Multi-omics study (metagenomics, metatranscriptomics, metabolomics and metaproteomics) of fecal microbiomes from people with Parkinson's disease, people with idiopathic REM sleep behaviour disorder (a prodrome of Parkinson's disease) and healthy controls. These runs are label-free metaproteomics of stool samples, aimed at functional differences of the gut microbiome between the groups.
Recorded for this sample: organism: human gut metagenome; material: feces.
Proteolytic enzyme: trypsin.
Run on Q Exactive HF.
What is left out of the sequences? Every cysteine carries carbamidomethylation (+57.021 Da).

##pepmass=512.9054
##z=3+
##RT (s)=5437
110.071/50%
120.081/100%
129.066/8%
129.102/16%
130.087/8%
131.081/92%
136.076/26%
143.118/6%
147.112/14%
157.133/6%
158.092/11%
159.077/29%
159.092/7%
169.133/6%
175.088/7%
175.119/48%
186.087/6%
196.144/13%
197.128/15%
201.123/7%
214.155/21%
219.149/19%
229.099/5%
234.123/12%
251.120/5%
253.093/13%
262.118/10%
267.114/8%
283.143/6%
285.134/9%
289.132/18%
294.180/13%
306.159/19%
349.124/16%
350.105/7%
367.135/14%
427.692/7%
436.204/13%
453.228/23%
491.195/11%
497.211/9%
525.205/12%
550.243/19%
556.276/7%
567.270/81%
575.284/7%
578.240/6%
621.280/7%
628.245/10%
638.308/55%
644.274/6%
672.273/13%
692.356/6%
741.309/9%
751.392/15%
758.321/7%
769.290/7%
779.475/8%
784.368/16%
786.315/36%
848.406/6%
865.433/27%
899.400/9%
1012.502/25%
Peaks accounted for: {"immonium F": 120.081, "a2": 131.081, "y4": 567.270, "y5": 638.308, "immonium H": 110.071, "y1": 175.119, "b7": 786.315, "b2": 159.077, "y7": 865.433, "y8": 1012.502, "y3": 453.228, "y2": 306.159, "y4-NH3": 550.243, "y2-NH3": 289.132, "y6": 751.392, "int NDH": 367.135, "int DH": 253.093, "b6": 672.273, "y3-NH3": 436.204, "b5": 525.205, "int FN-CO": 234.123, "y1-NH3": 158.092, "int FN": 262.118, "b8": 899.400, "int HF": 285.134, "a5": 497.211, "a7": 758.321, "b7-NH3": 769.290, "y9(2+)": 575.284, "y5-NH3": 621.280, "a6": 644.274, "int AN": 186.087, "y7-NH3": 848.406}
Match: SANDHFNLANFMR (99%)
PTMs: none | Elemental formula: C66H97N21O20S | Precursor mass error: +0.3 ppm | Bonds covered: 10 of 12 | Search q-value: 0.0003 | Precursor neutral mass: 1535.694 Da | Order taken from the database: S1-A2, N3-D4